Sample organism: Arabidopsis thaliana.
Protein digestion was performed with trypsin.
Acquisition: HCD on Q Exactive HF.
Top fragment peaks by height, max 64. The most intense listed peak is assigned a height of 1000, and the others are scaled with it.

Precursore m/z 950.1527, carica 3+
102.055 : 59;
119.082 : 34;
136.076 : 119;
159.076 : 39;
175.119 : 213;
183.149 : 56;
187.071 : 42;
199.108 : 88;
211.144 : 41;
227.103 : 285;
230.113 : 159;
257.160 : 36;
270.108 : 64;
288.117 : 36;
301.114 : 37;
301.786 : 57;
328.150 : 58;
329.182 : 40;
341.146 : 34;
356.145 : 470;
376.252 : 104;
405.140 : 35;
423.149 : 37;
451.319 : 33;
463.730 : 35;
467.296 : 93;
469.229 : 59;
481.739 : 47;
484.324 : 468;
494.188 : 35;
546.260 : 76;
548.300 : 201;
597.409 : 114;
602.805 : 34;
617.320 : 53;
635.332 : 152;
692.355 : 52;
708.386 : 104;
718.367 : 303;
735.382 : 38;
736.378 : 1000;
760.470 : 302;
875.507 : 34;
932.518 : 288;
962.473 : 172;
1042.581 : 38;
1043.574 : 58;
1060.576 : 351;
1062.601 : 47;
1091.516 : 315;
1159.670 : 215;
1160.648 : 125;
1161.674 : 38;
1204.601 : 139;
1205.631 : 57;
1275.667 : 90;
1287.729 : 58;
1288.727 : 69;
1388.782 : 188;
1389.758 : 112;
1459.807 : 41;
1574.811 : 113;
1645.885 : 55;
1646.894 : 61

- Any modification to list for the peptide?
  Yes, this peptide carries a TMTpro tag on the N-terminus.

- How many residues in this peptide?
  Peptide length = 24 residues.

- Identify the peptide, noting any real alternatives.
  (+304.21)-AGDSTPEELANATQVQGDYLPIVR, probability 90%

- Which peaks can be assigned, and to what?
  102.055 [imm. E], 136.076 [imm. Y], 175.119 [y(1)+], 183.149 [LP-CO internal], 199.108 [TP internal], 211.144 [LP internal], 227.103 [PE internal], 230.113 [TQ internal], 257.160 [y(2)-NH3+], 301.114 [QGD internal], 328.150 [TPE internal], 329.182 [TQV internal], 356.145 [PEE internal], 376.252 [b(1)+], 467.296 [y(4)-NH3+], 469.229 [PEEL internal], 484.324 [y(4)+], 548.300 [b(3)+], 597.409 [y(5)+], 617.320 [b(4)-H2O+], 635.332 [b(4)+], 708.386 [a(5)+], 718.367 [b(5)-H2O+], 736.378 [b(5)+], 760.470 [y(6)+], 932.518 [y(8)+], 962.473 [b(7)+], 1060.576 [y(9)+], 1091.516 [b(8)+], 1204.601 [b(9)+]

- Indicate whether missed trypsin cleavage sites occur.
  Count: 0.

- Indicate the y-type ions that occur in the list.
  y1, y4, y5, y6, y8 and y9.